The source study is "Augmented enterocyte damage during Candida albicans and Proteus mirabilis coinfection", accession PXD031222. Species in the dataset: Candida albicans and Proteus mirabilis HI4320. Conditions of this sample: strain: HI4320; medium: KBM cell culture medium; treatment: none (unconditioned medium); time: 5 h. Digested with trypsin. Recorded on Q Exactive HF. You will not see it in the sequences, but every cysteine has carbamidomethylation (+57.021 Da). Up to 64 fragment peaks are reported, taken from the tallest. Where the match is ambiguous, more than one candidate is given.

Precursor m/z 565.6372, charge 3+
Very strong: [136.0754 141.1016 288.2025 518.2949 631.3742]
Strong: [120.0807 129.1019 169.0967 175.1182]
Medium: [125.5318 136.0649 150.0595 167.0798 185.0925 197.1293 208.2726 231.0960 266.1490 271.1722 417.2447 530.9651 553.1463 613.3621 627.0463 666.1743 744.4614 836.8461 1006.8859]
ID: APPAPSAEETLLTEIR (confidence 0.99)
Mods: none
Chemical formula: C74H123N19O26
Matched intensity: 64%
Protein: Large-conductance mechanosensitive channel (mscL, B4F1L3)
Location: 112-127
Protein's organism: Proteus mirabilis
Interpreted peaks: 141.1016 a2, 167.0798 PS-H2O internal, 169.0967 b2, 175.1182 y1, 185.0925 PS internal, 231.0960 ET internal, 266.1490 b3, 271.1722 y2-NH3, 288.2025 y2, 417.2447 y3, 518.2949 y4, 613.3621 y5-H2O, 631.3742 y5, 744.4614 y6